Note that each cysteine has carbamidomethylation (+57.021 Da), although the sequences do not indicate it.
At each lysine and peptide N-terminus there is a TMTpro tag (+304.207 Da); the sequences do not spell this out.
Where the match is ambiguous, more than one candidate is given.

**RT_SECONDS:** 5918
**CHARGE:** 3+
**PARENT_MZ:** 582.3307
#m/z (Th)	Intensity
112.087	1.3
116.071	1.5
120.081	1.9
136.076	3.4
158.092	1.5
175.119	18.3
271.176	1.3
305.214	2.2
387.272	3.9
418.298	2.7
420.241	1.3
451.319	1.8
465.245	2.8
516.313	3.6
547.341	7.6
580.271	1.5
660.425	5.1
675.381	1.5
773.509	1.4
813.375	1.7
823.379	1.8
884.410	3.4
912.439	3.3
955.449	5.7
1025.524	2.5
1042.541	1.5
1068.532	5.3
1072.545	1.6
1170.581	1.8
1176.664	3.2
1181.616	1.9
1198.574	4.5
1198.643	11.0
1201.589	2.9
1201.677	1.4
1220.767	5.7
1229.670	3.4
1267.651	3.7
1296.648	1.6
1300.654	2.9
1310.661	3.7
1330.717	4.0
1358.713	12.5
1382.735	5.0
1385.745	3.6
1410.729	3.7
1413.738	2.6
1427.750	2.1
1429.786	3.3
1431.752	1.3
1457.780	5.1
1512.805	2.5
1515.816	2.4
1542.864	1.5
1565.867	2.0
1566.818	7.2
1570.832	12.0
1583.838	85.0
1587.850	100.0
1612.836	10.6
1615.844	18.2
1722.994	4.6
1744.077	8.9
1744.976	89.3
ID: LELLAAYEEVIR with a sodium ion in place of a proton (+21.982 Da); the site is not settled (confidence 90%)
Protein match: Drebrin (Dbn1, Q07266); Residues: 11-22; Protein's organism: Rattus norvegicus; Neutral mass: 1743.970 Da
What each peak is:
mz,ion
1744.976,precursor
175.119,y1
1358.713,b9
1198.643,y10
547.341,b2
955.449,y8-NH3
1068.532,y9-NH3
660.425,b3
1457.780,b10
1330.717,a9
387.272,y3
1310.661,y11-NH3
516.313,y4
884.410,y7-NH3
136.076,imm(Y)
1229.670,b8
1429.786,a10
418.298,b1
305.214,intact tag
1181.616,y10-NH3
813.375,y6-NH3
158.092,y1-NH3
773.509,b4
1201.677,a8
271.176,y2-NH3
112.087,imm(R-NH3)

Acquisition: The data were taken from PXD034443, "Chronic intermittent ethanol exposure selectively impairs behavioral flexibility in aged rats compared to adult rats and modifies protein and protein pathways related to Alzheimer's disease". organism=Rattus norvegicus. Experimental condition: material: hippocampus; time: aged (70 weeks old at start); tmt mix: ethanol gavage and water gavage rats; fraction: 17. The digest was prepared with trypsin. Instrument of acquisition: Q Exactive HF.